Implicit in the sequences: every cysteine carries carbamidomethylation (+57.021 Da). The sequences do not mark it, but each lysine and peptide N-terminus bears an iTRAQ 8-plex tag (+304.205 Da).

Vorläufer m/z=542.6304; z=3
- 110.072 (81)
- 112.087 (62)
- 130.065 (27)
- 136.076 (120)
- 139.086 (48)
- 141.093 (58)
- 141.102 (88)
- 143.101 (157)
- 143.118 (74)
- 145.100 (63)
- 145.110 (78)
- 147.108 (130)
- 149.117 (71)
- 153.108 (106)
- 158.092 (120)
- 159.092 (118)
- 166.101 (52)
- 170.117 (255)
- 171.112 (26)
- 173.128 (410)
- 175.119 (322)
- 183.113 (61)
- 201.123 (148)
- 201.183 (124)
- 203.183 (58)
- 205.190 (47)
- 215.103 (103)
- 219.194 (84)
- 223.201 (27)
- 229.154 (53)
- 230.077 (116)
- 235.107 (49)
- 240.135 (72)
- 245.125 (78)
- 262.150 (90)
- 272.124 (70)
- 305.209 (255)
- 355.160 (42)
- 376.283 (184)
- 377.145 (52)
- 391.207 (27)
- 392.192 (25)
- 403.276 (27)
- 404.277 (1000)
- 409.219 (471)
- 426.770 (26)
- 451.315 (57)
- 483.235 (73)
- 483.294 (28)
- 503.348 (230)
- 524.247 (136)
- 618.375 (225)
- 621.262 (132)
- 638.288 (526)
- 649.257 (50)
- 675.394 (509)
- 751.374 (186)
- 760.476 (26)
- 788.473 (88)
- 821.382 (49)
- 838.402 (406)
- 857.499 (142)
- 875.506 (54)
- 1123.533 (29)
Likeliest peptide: VVDGLSINDFSR
Chance of being right: 99%
Monoisotopic mass: 1624.8727 Da | Precursor error: -2.1 ppm | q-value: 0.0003 | Protein match: Malate dehydrogenase (MDH, B2LRS9) | Position in protein: 299-310
What each peak is: y1 at 175.119, y2 at 262.150, y3 at 409.219, y4 at 524.247, y5 at 638.288, y6 at 751.374, y7 at 838.402, y10 at 1123.533, b1 at 404.277, b2 at 503.348, b3 at 618.375, b4 at 675.394, b5 at 788.473, b6 at 875.506, y1-17 at 158.092, y2-17 at 245.125, y3-18 at 391.207, y3-17 at 392.192, y5-17 at 621.262, y7-17 at 821.382, b6-18 at 857.499, a1 at 376.283, int GL-28 at 143.118, int GL at 171.112, int LS-28 at 173.128, int LS-18 at 183.113, int LS at 201.123, int VD at 215.103, int ND at 230.077, int FS at 235.107, int VDG at 272.124, int NDF at 377.145, immonium R-17 at 112.087, intact tag at 305.209

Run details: Digestion was done with trypsin. Acquired on Q Exactive.